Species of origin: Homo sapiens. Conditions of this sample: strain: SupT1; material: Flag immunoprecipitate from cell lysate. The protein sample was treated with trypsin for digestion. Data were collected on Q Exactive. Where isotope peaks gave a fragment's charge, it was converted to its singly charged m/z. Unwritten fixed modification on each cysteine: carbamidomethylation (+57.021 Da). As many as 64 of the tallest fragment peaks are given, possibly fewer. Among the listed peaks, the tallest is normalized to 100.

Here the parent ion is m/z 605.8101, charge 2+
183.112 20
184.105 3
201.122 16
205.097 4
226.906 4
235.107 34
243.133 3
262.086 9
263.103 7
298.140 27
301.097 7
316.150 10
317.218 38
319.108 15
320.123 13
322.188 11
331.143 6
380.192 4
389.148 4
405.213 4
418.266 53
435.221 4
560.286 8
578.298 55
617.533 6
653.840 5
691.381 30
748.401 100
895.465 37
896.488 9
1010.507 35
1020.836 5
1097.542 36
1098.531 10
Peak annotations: [(317.218, "y3+ +GLK"), (418.266, "y4+ +T"), (578.298, "y5+ +C"), (691.381, "y6+ +L"), (748.401, "y7+ +G"), (895.465, "y8+ +F"), (1010.507, "y9+ +D"), (1097.542, "y10+ +S"), (201.122, "b2+ +LS"), (316.150, "b3+ +D"), (560.286, "y5-H2O+"), (183.112, "b2-H2O+"), (298.140, "b3-H2O+"), (205.097, "internal-FG"), (235.107, "internal-DF-CO"), (262.086, "internal-CT"), (263.103, "internal-DF"), (301.097, "internal-CTG-H2O"), (319.108, "internal-CTG"), (320.123, "internal-DFG"), (331.143, "internal-GLC")]
Likeliest peptide: LSDFGLCTGLK
Estimated probability: 99%
Not ruled out: nothing close
Mass error: -0.6 ppm
Share of listed intensity explained: 89%
Bonds covered: 8 of 10
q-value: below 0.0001
Observed mass: 1209.606 Da